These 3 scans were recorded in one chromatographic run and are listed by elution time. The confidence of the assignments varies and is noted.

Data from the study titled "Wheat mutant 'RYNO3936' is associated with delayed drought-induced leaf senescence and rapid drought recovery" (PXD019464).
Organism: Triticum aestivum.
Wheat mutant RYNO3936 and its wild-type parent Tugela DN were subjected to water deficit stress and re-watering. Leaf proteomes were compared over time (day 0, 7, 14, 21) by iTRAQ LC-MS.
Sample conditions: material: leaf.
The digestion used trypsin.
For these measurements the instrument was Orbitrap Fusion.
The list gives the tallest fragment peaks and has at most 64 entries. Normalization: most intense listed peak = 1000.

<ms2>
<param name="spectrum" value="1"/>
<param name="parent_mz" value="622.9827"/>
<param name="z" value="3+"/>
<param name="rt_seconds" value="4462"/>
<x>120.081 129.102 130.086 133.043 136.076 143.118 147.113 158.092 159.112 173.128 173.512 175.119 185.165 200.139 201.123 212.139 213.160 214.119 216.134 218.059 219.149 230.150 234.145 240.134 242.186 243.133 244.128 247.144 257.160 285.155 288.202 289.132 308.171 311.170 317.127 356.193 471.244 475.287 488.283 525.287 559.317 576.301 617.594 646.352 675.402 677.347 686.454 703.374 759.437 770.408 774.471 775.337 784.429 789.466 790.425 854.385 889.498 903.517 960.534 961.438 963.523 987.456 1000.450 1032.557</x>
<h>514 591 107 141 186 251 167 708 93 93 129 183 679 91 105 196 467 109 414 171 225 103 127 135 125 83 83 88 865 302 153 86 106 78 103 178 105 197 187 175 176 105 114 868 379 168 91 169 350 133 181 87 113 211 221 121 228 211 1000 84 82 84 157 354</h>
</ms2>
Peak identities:
immonium F 120.081
y1-NH3 158.092
y1 175.119
a2 219.149
b2 247.144
y2 288.202
y4 488.283
y5 559.317
y6 646.352
y7 759.437
b8 961.438
y9 963.523
First choice: VFDKD[Carbamidomethyl]QNGFISAAELR (confidence 25%); alternatively VFD[Carbamidomethyl]KDQNGFISAAELR (confidence 25%); alternatively [Carbamidomethyl]-VFDKDQNGFISAAELR (confidence 15%); alternatively VFDK[Carbamidomethyl]DQNGFISAAELR (confidence 5%)

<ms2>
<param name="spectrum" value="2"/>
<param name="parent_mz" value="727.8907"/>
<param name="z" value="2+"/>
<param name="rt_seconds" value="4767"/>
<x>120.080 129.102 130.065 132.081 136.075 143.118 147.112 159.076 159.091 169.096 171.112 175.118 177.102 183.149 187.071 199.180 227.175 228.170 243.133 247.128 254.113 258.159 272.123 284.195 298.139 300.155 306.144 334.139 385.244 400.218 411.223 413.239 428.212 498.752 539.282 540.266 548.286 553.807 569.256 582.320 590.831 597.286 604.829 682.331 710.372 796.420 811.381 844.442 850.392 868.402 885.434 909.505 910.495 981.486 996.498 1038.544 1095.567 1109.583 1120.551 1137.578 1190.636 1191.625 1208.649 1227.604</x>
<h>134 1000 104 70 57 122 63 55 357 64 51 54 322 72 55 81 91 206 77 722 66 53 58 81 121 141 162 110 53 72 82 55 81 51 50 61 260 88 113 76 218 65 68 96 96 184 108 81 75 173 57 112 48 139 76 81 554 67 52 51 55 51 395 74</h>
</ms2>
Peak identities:
b2 228.170
y2 247.128
int PSS-H2O 254.113
int PSS 272.123
int GLL 284.195
int PAE 298.139
int LEG 300.155
int KPSS 400.218
int PAEL 411.223
int LEGL 413.239
b11-H2O++ 539.282
int PAELE 540.266
b11++ 548.286
int PSSPAE 569.256
int PAELEG 597.286
b12++ 604.829
b8 796.420
b9 909.505
b10 1038.544
b11 1095.567
b12-H2O 1190.636
b12-NH3 1191.625
b12 1208.649
y12 1227.604
First choice: VKPSSPAELEGLLD (confidence 80%)

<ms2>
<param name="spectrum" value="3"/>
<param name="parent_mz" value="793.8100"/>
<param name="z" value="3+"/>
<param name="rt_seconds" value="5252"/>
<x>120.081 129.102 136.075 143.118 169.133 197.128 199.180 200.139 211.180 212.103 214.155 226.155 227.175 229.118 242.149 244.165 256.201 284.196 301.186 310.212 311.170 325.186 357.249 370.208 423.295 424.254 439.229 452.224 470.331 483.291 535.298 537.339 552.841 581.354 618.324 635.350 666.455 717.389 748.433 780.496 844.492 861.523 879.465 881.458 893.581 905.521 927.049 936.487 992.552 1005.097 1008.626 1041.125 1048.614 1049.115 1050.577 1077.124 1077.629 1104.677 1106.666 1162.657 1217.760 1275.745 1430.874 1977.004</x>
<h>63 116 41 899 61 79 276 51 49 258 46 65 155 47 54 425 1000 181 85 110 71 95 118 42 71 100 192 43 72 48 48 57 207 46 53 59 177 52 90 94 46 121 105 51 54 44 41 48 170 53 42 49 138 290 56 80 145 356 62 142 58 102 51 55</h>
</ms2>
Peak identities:
y1-H2O 129.102
a1 143.118
int PV-CO 169.133
int PV 197.128
int LL-CO 199.180
int PN 212.103
y2-H2O 226.155
int LL 227.175
y2 244.165
a2 256.201
b2 284.196
int VIP 310.212
int NPV 311.170
int IPN 325.186
y3 357.249
int PVLL 423.295
int VIPN 424.254
int PNIN 439.229
y4 470.331
y10++ 552.841
int PNINPV 635.350
y6 666.455
y7 780.496
y8 893.581
y18++ 927.049
y20++ 1005.097
y21++ 1048.614
y21++ M+1 1049.115
y10 1104.677
b12 1162.657
y11 1217.760
b13 1275.745
y14 1430.874
First choice: [Carbamidomethyl]-LLSGVTIAHGGVIPNINPVLLPK (confidence 55%)